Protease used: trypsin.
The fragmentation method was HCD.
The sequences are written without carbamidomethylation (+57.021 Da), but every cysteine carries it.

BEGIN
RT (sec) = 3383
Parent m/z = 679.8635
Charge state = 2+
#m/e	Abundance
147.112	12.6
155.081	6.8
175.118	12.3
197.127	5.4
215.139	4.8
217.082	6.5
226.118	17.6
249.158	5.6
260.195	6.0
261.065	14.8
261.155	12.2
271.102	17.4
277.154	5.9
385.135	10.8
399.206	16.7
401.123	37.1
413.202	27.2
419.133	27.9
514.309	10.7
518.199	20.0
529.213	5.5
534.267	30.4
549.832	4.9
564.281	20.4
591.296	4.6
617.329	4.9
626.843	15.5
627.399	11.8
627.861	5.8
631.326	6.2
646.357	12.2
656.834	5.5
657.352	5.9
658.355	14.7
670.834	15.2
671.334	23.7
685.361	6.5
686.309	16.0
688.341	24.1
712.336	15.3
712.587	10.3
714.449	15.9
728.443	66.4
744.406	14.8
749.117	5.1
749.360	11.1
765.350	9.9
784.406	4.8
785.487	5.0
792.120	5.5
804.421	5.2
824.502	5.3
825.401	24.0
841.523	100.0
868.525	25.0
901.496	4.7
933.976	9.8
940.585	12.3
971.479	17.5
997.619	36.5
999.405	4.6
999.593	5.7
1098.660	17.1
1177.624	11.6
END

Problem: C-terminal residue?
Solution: Lysine, written K.

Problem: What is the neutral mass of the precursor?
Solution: A neutral mass of 1357.712 Da follows from (m/z − 1.00728) × 2.

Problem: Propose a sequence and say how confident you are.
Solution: (+43.01)-GCTGVITLNRPK [high, 99%]

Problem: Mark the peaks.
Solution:
| m/z | ion |
|---|---|
| 841.523 | y7 |
| 728.443 | y6 |
| 401.123 | b4-H2O |
| 997.619 | y9 |
| 419.133 | b4 |
| 518.199 | b5 |
| 1098.660 | y10 |
| 261.065 | b2 |
| 147.112 | y1 |
| 940.585 | y8 |
| 627.399 | y5 |
| 514.309 | y4 |
| 824.502 | y7-NH3 |
| 549.832 | y10²⁺ |

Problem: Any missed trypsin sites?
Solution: Missed sites: 0.